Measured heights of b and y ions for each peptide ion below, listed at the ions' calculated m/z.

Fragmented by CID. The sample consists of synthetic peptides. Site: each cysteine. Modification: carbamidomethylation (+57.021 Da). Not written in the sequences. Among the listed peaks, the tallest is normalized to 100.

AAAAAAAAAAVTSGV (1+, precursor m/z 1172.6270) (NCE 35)
356.193(1) (b5)
427.230(3) (b6)
498.267(6) (b7)
569.304(12) (b8)
640.341(23) (b9)
711.378(39) (b10)
746.404(2) (y9)
810.447(100) (b11)
911.495(52) (b12)
959.516(1) (y12)
998.527(13) (b13)
1055.548(19) (b14)
1101.590(1) (y14)

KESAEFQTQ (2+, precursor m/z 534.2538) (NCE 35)
248.124(63) (y2)
258.145(11) (b2)
345.177(6) (b3)
376.183(22) (y3)
410.695(6) (b7 2+)
416.214(22) (b4)
461.219(1) (b8 2+)
523.251(73) (y4)
545.257(63) (b5)
652.294(17) (y5)
692.325(49) (b6)
723.331(11) (y6)
810.363(6) (y7)
820.384(100) (b7)
921.431(71) (b8)
939.405(3) (y8)

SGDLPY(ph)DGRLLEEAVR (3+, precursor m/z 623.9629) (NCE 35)
260.088(15) (b3)
345.224(7) (y3)
373.172(7) (b4)
474.267(1) (y4)
521.804(12) (y9 2+)
577.748(3) (b10 2+)
579.317(1) (y10 2+)
603.310(4) (y5)
700.832(6) (y11 2+)
716.394(2) (y6)
749.359(100) (y12 2+)
805.901(13) (y13 2+)
828.281(3) (b7)
829.478(2) (y7)
863.414(7) (y14 2+)

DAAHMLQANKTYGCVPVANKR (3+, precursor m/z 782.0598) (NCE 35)
303.214(1) (y2)
342.711(4) (y6 2+)
395.167(10) (b4)
417.257(2) (y3)
472.261(1) (y8 2+)
488.294(5) (y4)
500.771(2) (y9 2+)
526.208(14) (b5)
540.766(2) (b10 2+)
582.303(10) (y10 2+)
587.362(4) (y5)
591.290(8) (b11 2+)
632.827(4) (y11 2+)
639.292(15) (b6)
672.822(3) (b12 2+)
684.415(100) (y6)
696.874(46) (y12 2+)
701.333(5) (b13 2+)
753.896(13) (y13 2+)
767.350(18) (b7)
789.414(5) (y14 2+)
830.882(22) (b15 2+)
838.388(13) (b8)
853.444(16) (y15 2+)
879.409(2) (b16 2+)
909.986(42) (y16 2+)
928.943(2) (b17 2+)
943.514(11) (y8)
952.431(12) (b9)
964.461(2) (b18 2+)
975.506(43) (y17 2+)
1000.536(23) (y9)
1021.483(2) (b19 2+)
1044.036(12) (y18 2+)
1079.554(1) (y19 2+)
1080.526(7) (b10)
1085.530(6) (b20 2+)
1163.599(14) (y10)
1181.573(1) (b11)
1264.647(7) (y11)
1660.757(2) (b15)

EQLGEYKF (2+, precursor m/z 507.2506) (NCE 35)
166.086(34) (y1)
258.108(8) (b2)
294.181(28) (y2)
371.193(7) (b3)
378.700(13) (y6 2+)
424.711(9) (b7 2+)
428.214(8) (b4)
442.729(12) (y7 2+)
457.245(100) (y3)
557.257(7) (b5)
586.287(14) (y4)
643.309(74) (y5)
720.320(6) (b6)
756.393(43) (y6)
848.415(11) (b7)

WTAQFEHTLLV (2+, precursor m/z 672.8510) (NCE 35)
231.170(8) (y2)
288.134(7) (b2)
356.205(9) (y6 2+)
359.171(22) (b3)
445.302(2) (y4)
487.230(1) (b4)
493.769(1) (y8 2+)
501.227(9) (b8 2+)
529.287(29) (y9 2+)
557.769(9) (b9 2+)
579.811(5) (y10 2+)
582.361(4) (y5)
614.311(100) (b10 2+)
634.298(3) (b5)
858.472(1) (y7)
900.400(2) (b7)
986.531(46) (y8)
1057.568(4) (y9)
1114.532(55) (b9)
1227.616(2) (b10)

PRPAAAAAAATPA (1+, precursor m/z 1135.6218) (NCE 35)
422.251(5) (b4)
493.288(11) (b5)
564.325(13) (b6)
635.362(7) (b7)
706.399(29) (b8)
714.378(1) (y9)
777.437(26) (b9)
848.474(39) (b10)
882.468(4) (y11)
949.521(33) (b11)
1038.569(27) (y12)
1046.574(100) (b12)

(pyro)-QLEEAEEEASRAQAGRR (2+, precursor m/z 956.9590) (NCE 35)
354.166(3) (b3)
451.257(1) (y8 2+)
459.279(3) (y4)
483.209(6) (b4)
486.776(14) (y9 2+)
551.297(10) (y10 2+)
554.246(6) (b5)
587.337(2) (y5)
615.819(24) (y11 2+)
658.374(6) (y6)
663.794(1) (b12 2+)
680.340(2) (y12 2+)
683.288(5) (b6)
715.858(30) (y13 2+)
727.823(1) (b13 2+)
763.342(5) (b14 2+)
780.380(24) (y14 2+)
812.331(3) (b7)
814.475(2) (y7)
844.901(2) (y15 2+)
869.903(100) (b16 2+)
901.507(2) (y8)
941.373(7) (b8)
972.545(2) (y9)
1012.411(2) (b9)
1255.544(9) (b11)
1326.581(4) (b12)
1454.639(6) (b13)
1525.677(5) (b14)
1582.698(11) (b15)
1738.799(70) (b16)

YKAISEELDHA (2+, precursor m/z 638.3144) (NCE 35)
227.114(7) (y2)
292.166(33) (b2)
342.141(7) (y3)
346.684(1) (b6 2+)
363.203(24) (b3)
455.225(8) (y4)
476.287(22) (b4)
525.261(1) (b9 2+)
556.783(22) (y10 2+)
563.319(7) (b5)
584.267(12) (y5)
593.791(28) (b10 2+)
692.361(9) (b6)
713.310(10) (y6)
800.342(69) (y7)
821.404(5) (b7)
913.426(43) (y8)
934.488(6) (b8)
984.463(100) (y9)
1049.515(11) (b9)
1112.558(1) (y10)
1186.574(1) (b10)